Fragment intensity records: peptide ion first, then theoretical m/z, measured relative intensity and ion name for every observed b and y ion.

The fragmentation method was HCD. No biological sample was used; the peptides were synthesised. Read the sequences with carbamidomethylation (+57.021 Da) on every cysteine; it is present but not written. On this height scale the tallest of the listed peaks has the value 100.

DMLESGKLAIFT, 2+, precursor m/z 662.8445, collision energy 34
120.0655	30	y_1
247.0747	100	b_2
267.1339	77	y_2
360.1588	27	b_3
380.2180	1	y_3
437.7206	1	b_8(2+)
473.2391	3	b_9(2+)
489.2014	11	b_4
576.2334	4	b_5
633.2549	3	b_6
692.4341	2	y_6
749.4556	7	y_7
761.3498	5	b_7
836.4876	15	y_8
874.4339	13	b_8
945.4710	30	b_9
965.5302	9	y_9
1058.5551	17	b_10
1078.6143	3	y_10

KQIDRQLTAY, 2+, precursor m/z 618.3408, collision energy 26
182.0812	15	y_1
253.1183	15	y_2
257.1608	5	b_2
354.1660	7	y_3
370.2449	5	b_3
385.2194	2	b_6(2+)
441.7614	16	b_7(2+)
467.2500	2	y_4
485.2718	8	b_4
492.2853	56	b_8(2+)
527.8038	100	b_9(2+)
554.2933	3	y_9(2+)
641.3729	4	b_5
751.4097	11	y_6
769.4315	4	b_6
866.4366	14	y_7
882.5156	16	b_7
979.5208	41	y_8
983.5632	7	b_8
1054.6003	5	b_9
1107.5793	38	y_9

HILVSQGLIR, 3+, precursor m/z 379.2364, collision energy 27
175.1190	24	y_1
201.1472	2	y_3(2+)
229.6579	2	y_4(2+)
251.1503	38	b_2
275.6710	4	b_5(2+)
288.2030	28	y_2
364.2343	53	b_3
401.2871	12	y_3
458.3085	100	y_4
463.3027	41	b_4
550.3348	7	b_5
586.3671	14	y_5
673.3992	5	y_6
735.4148	3	b_7